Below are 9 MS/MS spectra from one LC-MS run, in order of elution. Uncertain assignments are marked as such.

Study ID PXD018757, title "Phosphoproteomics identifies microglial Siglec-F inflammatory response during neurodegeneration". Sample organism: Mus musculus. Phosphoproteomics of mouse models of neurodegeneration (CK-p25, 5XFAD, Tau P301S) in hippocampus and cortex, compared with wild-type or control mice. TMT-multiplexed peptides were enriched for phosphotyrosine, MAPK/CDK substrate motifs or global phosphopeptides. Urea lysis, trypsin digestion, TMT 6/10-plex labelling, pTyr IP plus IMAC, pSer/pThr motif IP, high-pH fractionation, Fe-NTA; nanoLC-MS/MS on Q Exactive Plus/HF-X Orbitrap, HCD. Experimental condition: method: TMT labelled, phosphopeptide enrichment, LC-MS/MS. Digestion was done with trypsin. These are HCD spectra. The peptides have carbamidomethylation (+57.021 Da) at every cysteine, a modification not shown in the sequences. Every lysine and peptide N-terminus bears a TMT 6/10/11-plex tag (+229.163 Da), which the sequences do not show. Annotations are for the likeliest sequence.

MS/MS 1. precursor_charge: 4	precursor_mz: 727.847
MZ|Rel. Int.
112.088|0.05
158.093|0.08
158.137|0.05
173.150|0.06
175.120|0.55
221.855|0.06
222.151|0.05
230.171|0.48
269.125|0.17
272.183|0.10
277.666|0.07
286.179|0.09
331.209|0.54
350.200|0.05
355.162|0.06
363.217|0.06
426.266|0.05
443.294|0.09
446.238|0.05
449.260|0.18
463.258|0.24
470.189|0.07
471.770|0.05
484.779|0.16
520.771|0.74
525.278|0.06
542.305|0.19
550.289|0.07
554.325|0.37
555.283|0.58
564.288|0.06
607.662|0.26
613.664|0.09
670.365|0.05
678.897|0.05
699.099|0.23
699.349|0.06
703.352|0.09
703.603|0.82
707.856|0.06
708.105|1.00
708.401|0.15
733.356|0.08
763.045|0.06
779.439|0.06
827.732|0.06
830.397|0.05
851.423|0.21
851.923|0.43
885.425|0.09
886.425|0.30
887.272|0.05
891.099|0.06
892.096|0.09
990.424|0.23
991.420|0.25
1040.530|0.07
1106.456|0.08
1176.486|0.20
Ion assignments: {"175.120": "y1", "331.209": "y3", "542.305": "y5", "670.365": "y7", "830.397": "y8", "990.424": "y9", "1176.486": "y11", "851.423": "y14(2+)", "443.294": "b2", "222.151": "b2(2+)", "286.179": "b3(2+)", "363.217": "b5(2+)", "463.258": "b7(2+)", "1040.530": "b8", "520.771": "b8(2+)", "158.093": "y1-17", "525.278": "y5-17", "426.266": "b2-17", "554.325": "b3-17", "277.666": "b3-17(2+)", "708.401": "b5-17", "779.439": "b6-17", "555.283": "b9-98(2+)", "703.352": "parent-98(4+)", "269.125": "int PNG", "355.162": "int PGAE", "470.189": "int PGAED", "112.088": "imm R-17", "230.171": "whole tag", "991.420": "y9+i"}
Interpretation: GRQPGAEDS[Phospho]PAKADCCGAPNGVR
ID confidence: confident, 99%
Other possibilities: n/a
Modifications: phosphorylation on S9; Molecular formula: C109[13C]8H193N36[15N]2O42PS2; Calculated monoisotopic mass: 2907.3523 Da; Protein match: Sphingosine-1-phosphate phosphatase 1 (Sgpp1, Q9JI99); Organism: Mus musculus; Observed mass: 2907.359 Da

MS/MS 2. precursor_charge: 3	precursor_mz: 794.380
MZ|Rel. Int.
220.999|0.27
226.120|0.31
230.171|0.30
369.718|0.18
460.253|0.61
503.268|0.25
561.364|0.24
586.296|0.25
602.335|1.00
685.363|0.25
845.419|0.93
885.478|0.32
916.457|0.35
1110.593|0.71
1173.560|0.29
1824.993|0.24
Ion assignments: {"460.253": "y4", "503.268": "b3", "602.335": "b4", "845.419": "b6", "916.457": "b7", "1173.560": "b9", "586.296": "y6-98", "685.363": "y7-98", "885.478": "y9-98", "1110.593": "y11-98", "226.120": "int PQ", "230.171": "whole tag"}
Interpretation: SEGVQDAQEPQSLVGS[Phospho]PSTR
ID confidence: fairly confident, 90%
Other possibilities: n/a
Modifications: phosphorylation on S16; Molecular formula: C92[13C]4H159N27[15N]O40P; Calculated monoisotopic mass: 2380.1111 Da; Protein match: Rho guanine nucleotide exchange factor 12 (Arhgef12, F8VQN6); Organism: Mus musculus; Observed mass: 2380.118 Da

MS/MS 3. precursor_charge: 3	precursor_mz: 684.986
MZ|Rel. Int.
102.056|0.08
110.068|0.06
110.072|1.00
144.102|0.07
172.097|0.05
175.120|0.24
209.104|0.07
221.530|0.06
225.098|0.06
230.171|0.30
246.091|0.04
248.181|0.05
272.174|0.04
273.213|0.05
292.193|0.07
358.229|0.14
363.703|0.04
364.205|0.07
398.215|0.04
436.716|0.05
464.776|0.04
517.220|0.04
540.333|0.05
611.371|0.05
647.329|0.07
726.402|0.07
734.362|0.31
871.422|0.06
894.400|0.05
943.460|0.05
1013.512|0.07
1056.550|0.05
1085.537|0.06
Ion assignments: {"175.120": "y1", "647.329": "y5", "734.362": "y6", "871.422": "y7", "358.229": "b1", "517.220": "y4-17", "540.333": "b3-98", "611.371": "b4-98", "726.402": "b5-98", "1013.512": "b8-98", "209.104": "int AH", "225.098": "int HS", "246.091": "int NM", "102.056": "imm E", "110.072": "imm H", "230.171": "whole tag"}
Interpretation: QLS[Phospho]ADSAEAHSLNMNR
ID confidence: confident, 98%
Other possibilities: n/a
Modifications: phosphorylation on S3; Molecular formula: C77[13C]4H135N25[15N]O32PS; Calculated monoisotopic mass: 2051.9299 Da; Protein match: Serine/threonine-protein kinase SIK3 (Sik3, Q6P4S6); Organism: Mus musculus; Observed mass: 2051.936 Da

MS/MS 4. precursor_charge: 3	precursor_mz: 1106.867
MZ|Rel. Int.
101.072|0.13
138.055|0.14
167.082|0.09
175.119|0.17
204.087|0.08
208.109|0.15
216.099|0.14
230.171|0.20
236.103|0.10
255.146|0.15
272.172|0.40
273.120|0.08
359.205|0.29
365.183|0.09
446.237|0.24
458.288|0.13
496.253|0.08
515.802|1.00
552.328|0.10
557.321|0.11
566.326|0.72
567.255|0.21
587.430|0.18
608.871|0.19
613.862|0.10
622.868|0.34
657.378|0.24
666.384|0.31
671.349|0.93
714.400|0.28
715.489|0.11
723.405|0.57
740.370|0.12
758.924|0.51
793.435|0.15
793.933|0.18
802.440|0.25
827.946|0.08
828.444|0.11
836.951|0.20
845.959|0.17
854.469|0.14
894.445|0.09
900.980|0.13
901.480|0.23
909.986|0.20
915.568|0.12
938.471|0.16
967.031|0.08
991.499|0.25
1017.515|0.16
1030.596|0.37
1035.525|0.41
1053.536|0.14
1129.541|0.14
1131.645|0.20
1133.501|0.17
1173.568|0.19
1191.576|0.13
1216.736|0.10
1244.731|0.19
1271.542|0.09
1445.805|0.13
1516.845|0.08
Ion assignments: {"175.119": "y1", "272.172": "y2", "359.205": "y3", "446.237": "y4", "671.349": "y6", "1133.501": "y10", "567.255": "y10(2+)", "587.430": "b1", "715.489": "b2", "915.568": "b4", "458.288": "b4(2+)", "1030.596": "b5", "515.802": "b5(2+)", "1131.645": "b6", "566.326": "b6(2+)", "1244.731": "b7", "622.868": "b7(2+)", "666.384": "b8(2+)", "1445.805": "b9", "723.405": "b9(2+)", "1516.845": "b10", "758.924": "b10(2+)", "802.440": "b11(2+)", "845.959": "b12(2+)", "909.986": "b13(2+)", "255.146": "y2-17", "740.370": "y7-98", "938.471": "y9-98", "1035.525": "y10-98", "557.321": "b6-18(2+)", "613.862": "b7-18(2+)", "657.378": "b8-18(2+)", "714.400": "b9-18(2+)", "793.435": "b11-18(2+)", "793.933": "b11-17(2+)", "836.951": "b12-18(2+)", "900.980": "b13-18(2+)", "901.480": "b13-17(2+)", "1216.736": "a7", "216.099": "int SQ", "273.120": "int SNA", "101.072": "imm Q", "230.171": "whole tag"}
Interpretation: KQAEDTISNASSQLSS[Phospho]PPTS[Phospho]PQSSPR
ID confidence: fairly confident, 90%
Other possibilities: n/a
Modifications: phosphorylation on S16 and phosphorylation on S20; Molecular formula: C126[13C]8H224N36[15N]2O55P2; Calculated monoisotopic mass: 3317.5584 Da; Protein match: Rap guanine nucleotide exchange factor 2 (Rapgef2, Q8CHG7); Organism: Mus musculus; Observed mass: 3317.579 Da

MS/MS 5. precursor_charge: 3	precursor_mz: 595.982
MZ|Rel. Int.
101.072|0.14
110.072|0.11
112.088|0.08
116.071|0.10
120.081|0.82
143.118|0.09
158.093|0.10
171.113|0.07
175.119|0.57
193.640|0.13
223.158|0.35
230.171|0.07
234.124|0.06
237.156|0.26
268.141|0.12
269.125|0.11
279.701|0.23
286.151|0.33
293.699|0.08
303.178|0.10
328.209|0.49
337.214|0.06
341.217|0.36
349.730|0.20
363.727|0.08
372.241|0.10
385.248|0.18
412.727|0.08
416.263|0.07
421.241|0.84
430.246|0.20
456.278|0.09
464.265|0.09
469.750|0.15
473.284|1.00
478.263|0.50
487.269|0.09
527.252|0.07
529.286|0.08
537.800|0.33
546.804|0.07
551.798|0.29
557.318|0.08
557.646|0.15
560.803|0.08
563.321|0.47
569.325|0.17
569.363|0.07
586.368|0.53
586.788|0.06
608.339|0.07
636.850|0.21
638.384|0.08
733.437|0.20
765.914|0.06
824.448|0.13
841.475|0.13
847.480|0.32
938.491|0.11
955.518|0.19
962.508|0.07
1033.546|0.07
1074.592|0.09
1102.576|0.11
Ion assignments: {"175.119": "y1", "303.178": "y2", "416.263": "y3", "473.284": "y4", "586.368": "y5", "733.437": "y6", "847.480": "y7", "962.508": "y8", "1033.546": "y9", "193.640": "b1(2+)", "237.156": "b2(2+)", "293.699": "b3(2+)", "527.252": "b7(2+)", "158.093": "y1-17", "286.151": "y2-17", "456.278": "b2-17", "569.363": "b3-17", "328.209": "b4-98(2+)", "363.727": "b5-98(2+)", "841.475": "b6-98", "421.241": "b6-98(2+)", "955.518": "b7-98", "478.263": "b7-98(2+)", "551.798": "b8-98(2+)", "608.339": "b9-98(2+)", "636.850": "b10-98(2+)", "563.321": "parent-98(3+)", "143.118": "int IG-28", "171.113": "int IG", "101.072": "imm Q", "112.088": "imm R-17", "120.081": "imm F", "230.171": "whole tag"}
Interpretation: RSLS[Phospho]ADNFIGIQR
ID confidence: confident, 99%
Other possibilities: n/a
Modifications: phosphorylation on S4; Molecular formula: C71[13C]4H126N22[15N]O25P; Calculated monoisotopic mass: 1784.9137 Da; Protein match: Cyclin-Y-like protein 1 (Ccnyl1, D3YUJ3); Organism: Mus musculus; Observed mass: 1784.924 Da

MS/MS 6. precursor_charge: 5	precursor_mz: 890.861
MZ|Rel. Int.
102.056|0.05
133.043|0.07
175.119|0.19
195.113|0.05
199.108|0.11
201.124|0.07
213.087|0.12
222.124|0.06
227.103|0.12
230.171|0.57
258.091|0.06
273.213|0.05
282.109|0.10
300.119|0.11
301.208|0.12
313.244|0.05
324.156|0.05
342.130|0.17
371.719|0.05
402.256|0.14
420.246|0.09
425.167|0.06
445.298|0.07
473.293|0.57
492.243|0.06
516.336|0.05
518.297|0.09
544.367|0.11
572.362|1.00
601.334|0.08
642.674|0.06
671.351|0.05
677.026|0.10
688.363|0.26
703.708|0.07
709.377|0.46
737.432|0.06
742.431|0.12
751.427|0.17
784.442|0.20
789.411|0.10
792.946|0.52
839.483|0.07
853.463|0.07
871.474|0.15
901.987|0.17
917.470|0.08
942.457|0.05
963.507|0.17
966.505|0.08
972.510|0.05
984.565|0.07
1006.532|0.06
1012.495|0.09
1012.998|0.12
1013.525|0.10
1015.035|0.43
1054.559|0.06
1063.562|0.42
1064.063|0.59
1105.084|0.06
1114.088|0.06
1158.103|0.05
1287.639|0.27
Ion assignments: {"175.119": "y1", "492.243": "y4", "688.363": "y6", "789.411": "y7", "917.470": "y8", "1287.639": "y11", "901.987": "y14(2+)", "966.505": "y15(2+)", "1015.035": "y16(2+)", "677.026": "y16(3+)", "1063.562": "y17(2+)", "709.377": "y17(3+)", "1114.088": "y18(2+)", "301.208": "b1", "402.256": "b2", "473.293": "b3", "572.362": "b4", "784.442": "b6", "871.474": "b7", "984.565": "b8", "751.427": "b10(2+)", "1012.495": "b14(2+)", "1013.525": "y9-17", "1054.559": "y17-18(2+)", "1105.084": "y18-18(2+)", "853.463": "b7-18", "792.946": "b11-98(2+)", "963.507": "b14-98(2+)", "273.213": "a1", "445.298": "a3", "544.367": "a4", "195.113": "int PP", "199.108": "int TP", "201.124": "int SL", "213.087": "int PD", "227.103": "int PE", "258.091": "int PC", "282.109": "int PDS-18", "300.119": "int PDS", "324.156": "int PPE", "342.130": "int PED", "516.336": "int GTK", "518.297": "int CK", "742.431": "int PEGTK", "839.483": "int PPEGTK", "102.056": "imm E", "133.043": "imm C(cam)", "230.171": "whole tag", "1012.998": "b14(2+)+i", "1064.063": "y17(2+)+i"}
Interpretation: ATAVPDSLCKT[Phospho]PEDISTPPEGTKPCLQTPVTSER
ID confidence: confident, 98%
Other possibilities: n/a
Modifications: phosphorylation on T11; Molecular formula: C179[13C]12H317N45[15N]3O66PS2; Calculated monoisotopic mass: 4449.2417 Da; Protein match: Ankyrin-2 (Ank2, Q8C8R3); Organism: Mus musculus; Observed mass: 4449.269 Da

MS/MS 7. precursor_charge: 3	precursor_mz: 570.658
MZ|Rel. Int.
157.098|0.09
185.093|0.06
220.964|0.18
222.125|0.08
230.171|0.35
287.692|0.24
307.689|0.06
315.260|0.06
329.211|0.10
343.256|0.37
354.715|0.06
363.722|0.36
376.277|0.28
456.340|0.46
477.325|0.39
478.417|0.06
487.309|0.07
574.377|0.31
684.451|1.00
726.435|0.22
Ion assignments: {"376.277": "y1", "477.325": "y2", "574.377": "y3", "287.692": "y3(2+)", "343.256": "b1", "456.340": "b2", "684.451": "b4", "329.211": "y4-98(2+)", "315.260": "a1", "157.098": "int PS-28", "185.093": "int PS", "230.171": "whole tag"}
Interpretation: LLLDPSST[Phospho]PTK
ID confidence: leaning, 65%
Other possibilities: LLLDPS[Phospho]STPTK, doubtful, 20%; LLLDPSS[Phospho]TPTK, doubtful, 15%
Positional isomers that this scan does not fully resolve.
Protein match: Ragulator complex protein LAMTOR1 (Lamtor1, Q9CQ22); Organism: Mus musculus; Observed mass: 1708.952 Da

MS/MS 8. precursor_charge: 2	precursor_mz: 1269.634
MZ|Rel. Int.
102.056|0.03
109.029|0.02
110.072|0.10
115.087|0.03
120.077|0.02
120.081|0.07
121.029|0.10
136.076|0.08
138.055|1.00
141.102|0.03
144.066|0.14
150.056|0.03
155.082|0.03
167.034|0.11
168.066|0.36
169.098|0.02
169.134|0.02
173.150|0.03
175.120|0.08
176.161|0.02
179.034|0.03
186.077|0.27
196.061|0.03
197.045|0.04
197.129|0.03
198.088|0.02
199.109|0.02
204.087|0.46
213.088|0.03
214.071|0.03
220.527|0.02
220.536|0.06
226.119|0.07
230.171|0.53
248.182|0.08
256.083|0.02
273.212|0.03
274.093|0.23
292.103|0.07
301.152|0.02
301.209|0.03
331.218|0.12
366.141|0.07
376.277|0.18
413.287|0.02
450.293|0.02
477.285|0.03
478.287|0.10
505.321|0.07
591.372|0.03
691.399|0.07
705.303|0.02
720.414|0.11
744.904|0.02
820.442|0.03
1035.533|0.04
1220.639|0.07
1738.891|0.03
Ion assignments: {"376.277": "y1", "505.321": "y2", "691.399": "y3", "820.442": "y4", "1035.533": "y6", "331.218": "b1", "478.287": "b2", "591.372": "b3", "720.414": "b4", "450.293": "a2", "1220.639": "parent-98(2+)", "102.056": "imm E", "120.081": "imm F", "230.171": "whole tag"}
Interpretation: TFLET[Phospho]STETALTNEWEK
ID confidence: tentative, 45%
Other possibilities: TFLETS[Phospho]TETALTNEWEK, doubtful, 25%; TFLETSTET[Phospho]ALTNEWEK, doubtful, 20%; TFLETST[Phospho]ETALTNEWEK, doubtful, 10%
Positional isomers that this scan does not fully resolve.
Protein match: Band 4.1-like protein 3 (Epb41l3, Q9WV92); Organism: Mus musculus; Observed mass: 2537.253 Da

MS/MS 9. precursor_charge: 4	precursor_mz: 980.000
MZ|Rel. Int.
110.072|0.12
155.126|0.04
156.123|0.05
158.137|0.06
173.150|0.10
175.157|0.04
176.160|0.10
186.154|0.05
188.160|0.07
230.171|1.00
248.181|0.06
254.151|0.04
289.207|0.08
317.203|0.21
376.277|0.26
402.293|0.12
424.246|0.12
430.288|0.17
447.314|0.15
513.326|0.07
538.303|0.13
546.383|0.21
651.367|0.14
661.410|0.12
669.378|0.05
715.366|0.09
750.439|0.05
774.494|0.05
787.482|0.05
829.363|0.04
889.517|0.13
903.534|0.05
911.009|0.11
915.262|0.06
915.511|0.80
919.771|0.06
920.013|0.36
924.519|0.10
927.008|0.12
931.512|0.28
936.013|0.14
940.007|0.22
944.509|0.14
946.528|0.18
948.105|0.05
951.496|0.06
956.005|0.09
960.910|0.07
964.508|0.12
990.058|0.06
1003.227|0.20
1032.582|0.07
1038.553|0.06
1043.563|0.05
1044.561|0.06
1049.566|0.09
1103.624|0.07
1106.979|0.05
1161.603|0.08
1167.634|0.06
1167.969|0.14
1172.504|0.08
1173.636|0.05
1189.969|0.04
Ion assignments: {"376.277": "y1", "447.314": "y2", "546.383": "y3", "661.410": "y4", "774.494": "y5", "903.534": "y6", "1032.582": "y7", "1103.624": "y8", "787.482": "y10(2+)", "990.058": "y13(2+)", "317.203": "b1", "430.288": "b2", "1172.504": "b15(2+)", "513.326": "b3-64", "289.207": "a1", "402.293": "a2", "230.171": "whole tag"}
Interpretation: SLM[Oxidation]S[Phospho]S[Phospho]PEDLTKDFEELKAEEIDVAK
ID confidence: leaning, 75%
Other possibilities: SLM[Oxidation]SS[Phospho]PEDLT[Phospho]KDFEELKAEEIDVAK, doubtful, 15%
Positional isomers that this scan does not fully resolve.
Protein match: Microtubule-associated protein 1B (Map1b, P14873); Organism: Mus musculus; Observed mass: 3915.971 Da